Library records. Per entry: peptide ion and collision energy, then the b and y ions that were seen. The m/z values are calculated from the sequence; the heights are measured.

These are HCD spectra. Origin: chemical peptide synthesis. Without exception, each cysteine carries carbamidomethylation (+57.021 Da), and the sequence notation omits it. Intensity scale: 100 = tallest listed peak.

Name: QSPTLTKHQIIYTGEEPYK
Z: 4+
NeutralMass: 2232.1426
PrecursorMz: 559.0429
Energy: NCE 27
mzs: [147.113,216.098,407.229,412.195,447.246,470.930,493.727,511.275,527.282,536.271,567.817,607.324,624.359,665.314,673.358,696.353,702.369,705.891,722.336,739.370,823.383,849.446,913.968,986.447,1099.531]
intensities: [17,18,59,18,6,4,6,20,10,25,21,6,13,24,12,5,6,9,100,21,93,4,4,78,9]
label: ["y_1","b_2","y_3","y_7^2+","b_8^2+","b_12^3+","y_8^2+","b_9^2+","b_5","y_4","b_10^2+","y_15^3+","b_11^2+","y_5","y_17^3+","b_18^3+","y_18^3+","b_12^2+","y_6","y_12^2+","y_7","b_15^2+","b_16^2+","y_8","y_9"]

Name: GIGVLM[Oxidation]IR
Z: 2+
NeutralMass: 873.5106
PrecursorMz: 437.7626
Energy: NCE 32
mzs: [171.113,175.119,228.134,274.665,288.203,324.199,327.203,435.238,548.323,647.391,704.412]
intensities: [25,10,22,3,7,1,2,12,57,8,100]
label: ["b_2","y_1","b_3","y_4^2+","y_2","y_5^2+","b_4","y_3","y_4","y_5","y_6"]

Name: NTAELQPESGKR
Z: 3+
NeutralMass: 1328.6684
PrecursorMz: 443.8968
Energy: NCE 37
mzs: [175.119,180.621,216.098,224.137,287.135,288.659,303.214,337.185,360.235,401.214,416.178,447.267,457.756,522.278,529.262,557.796,576.310,673.363,801.421,914.505,1043.548]
intensities: [24,1,17,3,3,1,2,23,8,1,5,44,1,1,1,1,18,100,7,4,1]
label: ["y_1","y_3^2+","b_2","y_4^2+","b_3","y_5^2+","y_2","y_6^2+","y_3","y_7^2+","b_4","y_4","y_8^2+","y_9^2+","b_5","y_10^2+","y_5","y_6","y_7","y_8","y_9"]

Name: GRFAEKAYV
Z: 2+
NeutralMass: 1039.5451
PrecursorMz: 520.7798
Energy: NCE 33
mzs: [118.086,214.130,281.150,345.190,352.187,361.198,380.709,432.235,462.240,480.282,561.278,609.324,680.361,689.373,760.410,827.430,923.473]
intensities: [6,9,79,9,2,3,94,16,61,5,65,2,1,100,96,2,6]
label: ["y_1","b_2","y_2","b_6^2+","y_3","b_3","b_7^2+","b_4","b_8^2+","y_4","b_5","y_5","y_6","b_6","b_7","y_7","b_8"]

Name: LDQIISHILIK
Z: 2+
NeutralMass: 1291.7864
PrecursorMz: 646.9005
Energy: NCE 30
mzs: [147.113,229.118,260.197,357.177,373.281,470.261,532.845,590.358,623.424,710.456,807.436,823.540,920.520,936.624,1033.604,1064.683,1146.688]
intensities: [56,23,50,100,20,28,32,28,14,81,15,96,32,51,41,8,6]
label: ["y_1","b_2","y_2","b_3","y_3","b_4","y_9^2+","y_10^2+","y_5","y_6","b_7","y_7","b_8","y_8","b_9","y_9","b_10"]

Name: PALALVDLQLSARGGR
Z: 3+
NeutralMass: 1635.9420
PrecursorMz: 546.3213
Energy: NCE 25
mzs: [169.097,175.119,282.181,353.218,466.302,479.283,536.797,565.371,586.331,642.873,678.391,680.398,734.933,770.452]
intensities: [39,6,18,22,8,15,23,3,51,57,77,4,100,42]
label: ["b_2","y_1","b_3","b_4","b_5","y_9^2+","y_10^2+","b_6","y_11^2+","y_12^2+","y_13^2+","b_7","y_14^2+","y_15^2+"]

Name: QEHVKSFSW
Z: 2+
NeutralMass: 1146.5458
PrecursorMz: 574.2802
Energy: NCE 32
mzs: [205.097,258.108,292.129,395.167,439.198,445.730,472.235,494.236,510.251,526.230,622.331,654.325,709.363,753.393,856.431,890.452,943.463,1019.495]
intensities: [97,12,100,23,5,59,12,17,4,4,4,50,5,31,9,44,16,3]
label: ["y_1","b_2","y_2","b_3","y_3","y_7^2+","b_8^2+","b_4","y_8^2+","y_4","b_5","y_5","b_6","y_6","b_7","y_7","b_8","y_8"]

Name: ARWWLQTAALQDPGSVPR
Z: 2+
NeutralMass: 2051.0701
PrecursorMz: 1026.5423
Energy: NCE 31
mzs: [175.119,228.146,272.172,371.240,612.346,727.373,855.432,968.516,1039.553,1084.569,1110.590,1211.638,1325.711,1339.696,1440.738]
intensities: [2,2,4,1,100,1,1,1,1,1,1,1,1,1,28]
label: ["y_1","b_2","y_2","y_3","y_6","y_7","y_8","y_9","y_10","b_9","y_11","y_12","b_11","y_13","b_12"]

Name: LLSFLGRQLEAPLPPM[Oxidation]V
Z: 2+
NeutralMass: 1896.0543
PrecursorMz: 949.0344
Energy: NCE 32
mzs: [227.175,265.122,362.174,459.227,579.338,614.856,669.364,740.401,787.482,1028.625,1157.668,1228.705,1325.758,1438.842]
intensities: [1,4,11,100,1,2,3,3,3,3,15,12,2,36]
label: ["b_2","y_2","y_3","y_4","b_10^2+","b_11^2+","y_6","y_7","b_7","b_9","b_10","b_11","b_12","b_13"]

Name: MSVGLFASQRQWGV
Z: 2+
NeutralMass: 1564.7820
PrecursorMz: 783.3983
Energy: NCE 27
mzs: [175.108,219.080,318.148,361.187,375.170,488.254,489.246,539.279,539.775,596.317,603.308,624.828,645.347,674.362,696.348,706.359,717.878,724.859,773.405,860.437,931.474,1077.551,1078.543,1191.627,1205.609,1248.648,1347.717]
intensities: [3,14,3,17,19,12,2,2,8,2,9,2,18,12,16,5,2,11,19,65,77,10,100,13,25,37,4]
label: ["y_2","b_2","b_3","y_3","b_4","b_5","y_4","b_10^2+","y_9^2+","y_10^2+","b_11^2+","y_11^2+","y_5","y_12^2+","b_12^2+","b_7","y_13^2+","b_13^2+","y_6","y_7","y_8","b_10","y_9","y_10","b_11","y_11","y_12"]

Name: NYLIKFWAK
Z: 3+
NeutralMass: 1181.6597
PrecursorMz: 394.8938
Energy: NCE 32
mzs: [147.113,218.150,278.114,340.200,396.742,404.229,453.284,551.298,679.393,792.477]
intensities: [70,63,11,29,45,50,15,100,83,29]
label: ["y_1","y_2","b_2","y_5^2+","y_6^2+","y_3","y_7^2+","y_4","y_5","y_6"]

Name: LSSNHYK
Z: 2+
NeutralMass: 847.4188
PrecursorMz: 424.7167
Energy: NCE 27
mzs: [147.113,201.123,310.176,368.175,648.310,735.342]
intensities: [31,23,26,21,39,100]
label: ["y_1","b_2","y_2","y_6^2+","y_5","y_6"]

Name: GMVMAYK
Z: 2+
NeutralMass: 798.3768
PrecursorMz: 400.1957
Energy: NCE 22
mzs: [147.113,189.069,288.138,306.165,310.176,371.685,381.213,490.215,512.254,611.322,742.363]
intensities: [4,34,9,12,7,5,15,1,48,100,1]
label: ["y_1","b_2","b_3","y_5^2+","y_2","y_6^2+","y_3","b_5","y_4","y_5","y_6"]